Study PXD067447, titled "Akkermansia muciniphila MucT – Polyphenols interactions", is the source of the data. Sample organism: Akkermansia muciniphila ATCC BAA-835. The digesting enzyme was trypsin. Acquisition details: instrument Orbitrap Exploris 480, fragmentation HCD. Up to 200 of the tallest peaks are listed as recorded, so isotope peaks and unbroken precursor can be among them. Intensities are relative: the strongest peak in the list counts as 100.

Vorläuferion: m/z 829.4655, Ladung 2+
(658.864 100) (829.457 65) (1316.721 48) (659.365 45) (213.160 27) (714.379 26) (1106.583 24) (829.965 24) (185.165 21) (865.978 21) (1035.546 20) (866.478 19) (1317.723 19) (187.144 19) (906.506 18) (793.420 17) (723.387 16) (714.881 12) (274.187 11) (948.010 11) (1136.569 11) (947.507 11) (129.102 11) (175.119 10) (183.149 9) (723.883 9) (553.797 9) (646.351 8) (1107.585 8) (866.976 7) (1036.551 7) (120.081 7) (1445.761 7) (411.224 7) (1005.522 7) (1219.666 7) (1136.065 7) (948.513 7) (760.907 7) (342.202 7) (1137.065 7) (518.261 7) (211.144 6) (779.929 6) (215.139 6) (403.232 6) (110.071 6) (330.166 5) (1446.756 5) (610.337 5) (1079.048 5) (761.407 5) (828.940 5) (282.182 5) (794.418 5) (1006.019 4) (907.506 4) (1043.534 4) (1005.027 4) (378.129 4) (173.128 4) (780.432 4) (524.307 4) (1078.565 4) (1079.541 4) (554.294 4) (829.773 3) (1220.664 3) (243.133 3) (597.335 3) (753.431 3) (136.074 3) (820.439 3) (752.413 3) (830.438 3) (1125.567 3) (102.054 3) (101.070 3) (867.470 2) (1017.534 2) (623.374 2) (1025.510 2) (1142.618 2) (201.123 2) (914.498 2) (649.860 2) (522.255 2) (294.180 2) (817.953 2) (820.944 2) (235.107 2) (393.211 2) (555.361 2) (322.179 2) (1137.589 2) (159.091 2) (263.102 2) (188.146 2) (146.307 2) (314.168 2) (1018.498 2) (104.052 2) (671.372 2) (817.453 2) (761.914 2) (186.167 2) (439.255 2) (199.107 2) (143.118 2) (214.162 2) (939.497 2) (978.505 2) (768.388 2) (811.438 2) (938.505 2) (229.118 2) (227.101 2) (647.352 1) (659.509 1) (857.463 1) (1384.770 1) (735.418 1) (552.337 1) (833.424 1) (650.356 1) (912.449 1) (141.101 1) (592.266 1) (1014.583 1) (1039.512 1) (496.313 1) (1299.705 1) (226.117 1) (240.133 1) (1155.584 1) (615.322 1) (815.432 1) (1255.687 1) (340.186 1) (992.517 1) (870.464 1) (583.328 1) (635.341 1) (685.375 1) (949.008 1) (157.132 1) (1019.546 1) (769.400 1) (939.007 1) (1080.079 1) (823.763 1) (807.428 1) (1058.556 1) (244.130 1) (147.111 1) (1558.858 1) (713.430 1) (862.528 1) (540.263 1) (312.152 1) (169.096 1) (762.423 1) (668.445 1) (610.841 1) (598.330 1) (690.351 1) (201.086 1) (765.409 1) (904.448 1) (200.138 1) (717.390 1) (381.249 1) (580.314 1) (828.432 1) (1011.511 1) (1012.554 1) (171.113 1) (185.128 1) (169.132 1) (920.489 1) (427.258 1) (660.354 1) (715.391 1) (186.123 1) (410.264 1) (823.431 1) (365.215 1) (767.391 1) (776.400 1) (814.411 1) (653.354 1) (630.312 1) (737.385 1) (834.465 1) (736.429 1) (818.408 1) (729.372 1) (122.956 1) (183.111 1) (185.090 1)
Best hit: VLEPLAELFKDEVR
How sure: firm
Modified residues: none; Calculated monoisotopic mass: 1656.9087 Da; Error: +4.7 ppm; Intensity explained: 67%; Bonds covered: 13 of 13; Source protein: GMP synthase (glutamine-hydrolyzing) (Amuc_0738, B2UQ39); Residues: 354-367; Measured neutral mass: 1656.916 Da
Explained peaks:
175.119  y1+ +R
274.187  y2+ +V
403.232  y3+ +E
518.261  y4+ +D
646.351  y5+ +K
793.420  y6+ +F
906.506  y7+ +L
1035.546  y8+ +E
1106.583  y9+ +A
553.797  y9++
1219.666  y10+ +L
610.337  y10++
1316.721  y11+ +P
658.864  y11++
1445.761  y12+ +E
723.387  y12++
1558.858  y13+ +L
779.929  y13++
213.160  b2+ +VL
342.202  b3+ +E
439.255  b4+ +P
552.337  b5+ +L
623.374  b6+ +A
752.413  b7+ +E
1255.687  b11+
776.400  y6-NH3+
1017.534  y8-H2O+
1299.705  y11-NH3+
649.860  y11-H2O++
714.379  y12-H2O++
185.165  a2+
829.457  parent++
157.132  internal LA-CO
183.149  internal PL-CO
185.128  internal LA
199.107  internal EP-CO
201.086  internal AE
201.123  internal EV-CO
211.144  internal PL
215.139  internal LE-CO
227.101  internal EP
229.118  internal EV
243.133  internal LE
244.130  internal KD
282.182  internal PLA
340.186  internal LEP
411.224  internal EPLA
427.258  internal LAEL
524.307  internal PLAEL
671.372  internal PLAELF
102.054  E immonium
120.081  F immonium
186.167  a2+ isotope
214.162  b2+ isotope
554.294  y9++ isotope
610.841  y10++ isotope
647.352  y5+ isotope
650.356  y11-H2O++ isotope
659.365  y11++ isotope
714.881  y12-H2O++ isotope
723.883  y12++ isotope
780.432  y13++ isotope
794.418  y6+ isotope
829.965  parent++ isotope
907.506  y7+ isotope
1036.551  y8+ isotope
1107.585  y9+ isotope
1220.664  y10+ isotope
1317.723  y11+ isotope
1446.756  y12+ isotope